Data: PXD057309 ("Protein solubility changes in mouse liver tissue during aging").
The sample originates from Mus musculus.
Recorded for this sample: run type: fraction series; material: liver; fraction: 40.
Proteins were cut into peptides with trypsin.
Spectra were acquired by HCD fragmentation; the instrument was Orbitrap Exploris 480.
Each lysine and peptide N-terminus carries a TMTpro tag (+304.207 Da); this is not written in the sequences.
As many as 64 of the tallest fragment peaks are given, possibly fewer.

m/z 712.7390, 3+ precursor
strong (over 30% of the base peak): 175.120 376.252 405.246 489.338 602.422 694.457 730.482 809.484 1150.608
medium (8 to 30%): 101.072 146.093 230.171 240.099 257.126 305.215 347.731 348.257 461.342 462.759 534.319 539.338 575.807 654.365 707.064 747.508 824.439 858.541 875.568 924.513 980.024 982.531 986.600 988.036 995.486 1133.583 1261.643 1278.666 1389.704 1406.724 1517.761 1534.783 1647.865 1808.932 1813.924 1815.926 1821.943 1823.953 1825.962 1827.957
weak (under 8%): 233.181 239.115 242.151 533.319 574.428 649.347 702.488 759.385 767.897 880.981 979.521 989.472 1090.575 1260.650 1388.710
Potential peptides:
- ALLQQQPEDDSKR 0.99
Modifications: only the fixed ones
Elemental formula: C79[13C]14H156N22[15N]4O30
Monoisotopic mass: 2135.1832 Da
Precursor error: +5.6 ppm
Explained intensity: 74%
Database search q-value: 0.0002
Labelled peaks: imm Q = 101.072, y1 = 175.120, internal-LQ = 242.151, internal-QQ = 257.126, intact tag = 305.215, y3^2 = 347.731, a1 = 348.257, b1 = 376.252, y4^2 = 405.246, a2 = 461.342, y5^2 = 462.759, b2 = 489.338, a3 = 574.428, y7^2 = 575.807, b3 = 602.422, y3 = 694.457, a4 = 702.488, prec-NH3^3 = 707.064, b4 = 730.482, y10-NH3^2 = 759.385, y10^2 = 767.897, y4 = 809.484, y11^2 = 824.439, b5 = 858.541, y12^2 = 880.981, y5 = 924.513, b6 = 986.600, y7-NH3 = 1133.583, y7 = 1150.608, y8-H2O = 1260.650, y8-NH3 = 1261.643, y8 = 1278.666, y9-H2O = 1388.710, y9-NH3 = 1389.704, y9 = 1406.724, y10-NH3 = 1517.761, y10 = 1534.783, y11 = 1647.865